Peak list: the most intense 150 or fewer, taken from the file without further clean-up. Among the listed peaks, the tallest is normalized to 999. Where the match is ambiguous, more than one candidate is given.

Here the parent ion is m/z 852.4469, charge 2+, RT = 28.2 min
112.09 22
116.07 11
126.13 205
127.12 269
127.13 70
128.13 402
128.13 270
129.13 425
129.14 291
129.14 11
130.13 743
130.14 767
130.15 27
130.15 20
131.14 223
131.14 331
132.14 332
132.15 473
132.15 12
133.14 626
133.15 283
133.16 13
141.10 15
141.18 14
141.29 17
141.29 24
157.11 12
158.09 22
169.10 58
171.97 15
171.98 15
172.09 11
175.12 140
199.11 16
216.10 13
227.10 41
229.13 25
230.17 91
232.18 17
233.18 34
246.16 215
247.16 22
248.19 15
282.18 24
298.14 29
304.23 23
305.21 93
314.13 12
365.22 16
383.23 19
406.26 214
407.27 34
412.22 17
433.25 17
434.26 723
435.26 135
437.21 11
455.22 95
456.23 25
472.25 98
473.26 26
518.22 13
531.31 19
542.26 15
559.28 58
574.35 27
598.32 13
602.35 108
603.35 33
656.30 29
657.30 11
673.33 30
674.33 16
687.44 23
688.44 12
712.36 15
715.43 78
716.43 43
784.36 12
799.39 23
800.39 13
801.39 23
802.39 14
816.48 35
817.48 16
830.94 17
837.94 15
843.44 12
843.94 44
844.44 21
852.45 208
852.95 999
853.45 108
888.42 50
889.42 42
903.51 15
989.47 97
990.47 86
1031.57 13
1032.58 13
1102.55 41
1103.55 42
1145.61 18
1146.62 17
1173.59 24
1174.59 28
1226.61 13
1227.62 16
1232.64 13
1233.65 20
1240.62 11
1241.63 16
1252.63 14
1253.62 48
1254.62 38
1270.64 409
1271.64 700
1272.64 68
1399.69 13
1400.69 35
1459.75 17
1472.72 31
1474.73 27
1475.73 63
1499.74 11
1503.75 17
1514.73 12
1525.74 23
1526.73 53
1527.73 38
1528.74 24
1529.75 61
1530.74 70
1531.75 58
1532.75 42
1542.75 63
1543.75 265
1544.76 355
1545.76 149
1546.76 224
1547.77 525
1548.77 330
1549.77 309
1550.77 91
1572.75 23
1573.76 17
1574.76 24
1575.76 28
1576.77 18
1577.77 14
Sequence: [TMTpro]-EPAITSQNSPEAR
Match confidence: 99%
Modified residues: a TMTpro tag on the N-terminus
Elemental formula: C65[13C]7H119N19[15N]2O26
Calculated mass: 1702.8811 Da
Mass error: -1.1 ppm
Explained intensity: 64%
Bonds covered: 11 of 12
Source protein: Transcription elongation factor A protein 1 (TCEA1, P23193)
Position in protein: 92-104
Assigned peaks: 175.12 y1; 246.16 y2; 472.25 y4; 559.28 y5; 673.33 y6; 801.39 y7; 888.42 y8; 989.47 y9; 1102.55 y10; 1173.59 y11; 1270.64 y12; 434.26 b1; 531.31 b2; 602.35 b3; 715.43 b4; 816.48 b5; 903.51 b6; 1031.57 b7; 1145.61 b8; 1232.64 b9; 157.11 y1-H2O; 158.09 y1-NH3; 229.13 y2-NH3; 455.22 y4-NH3; 542.26 y5-NH3; 656.30 y6-NH3; 784.36 y7-NH3; 1252.63 y12-H2O; 1253.62 y12-NH3; 406.26 a1; 574.35 a3; 687.44 a4; 843.44 parent-H2O 2+; 852.45 parent 2+; 141.10 internal PA-CO; 169.10 internal PA; 199.11 internal PE-CO; 216.10 internal SQ; 227.10 internal PE; 282.18 internal PAI; 298.14 internal PEA; 314.13 internal SPE; 383.23 internal PAIT; 598.32 internal PAITSQ; 112.09 immonium R-NH3; 305.21 whole tag; 126.13 reporter ion; 127.12 reporter ion; 127.13 reporter ion; 128.13 reporter ion; 128.13 reporter ion; 129.13 reporter ion; 129.14 reporter ion; 129.14 reporter ion; 130.13 reporter ion; 130.14 reporter ion; 130.15 reporter ion; 130.15 reporter ion; 131.14 reporter ion; 131.14 reporter ion; 132.14 reporter ion; 132.15 reporter ion; 132.15 reporter ion; 133.14 reporter ion; 133.15 reporter ion; 133.16 reporter ion; 247.16 y2 iso1; 407.27 a1 iso1; 435.26 b1 iso1; 456.23 y4-NH3 iso1; 473.26 y4 iso1; 603.35 b3 iso1; 657.30 y6-NH3 iso1; 674.33 y6 iso1; 688.44 a4 iso1; 716.43 b4 iso1; 802.39 y7 iso1; 817.48 b5 iso1; 889.42 y8 iso1; 990.47 y9 iso1; 1032.58 b7 iso1; 1103.55 y10 iso1; 1146.62 b8 iso1; 1174.59 y11 iso1; 1254.62 y12-NH3 iso1

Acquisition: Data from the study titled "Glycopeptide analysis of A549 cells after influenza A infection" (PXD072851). Sample details: organism: Homo sapiens; influenza A virus; strain: A549; material: cells; fraction: F14. Protein digestion was performed with trypsin. Peptide fragmentation: HCD.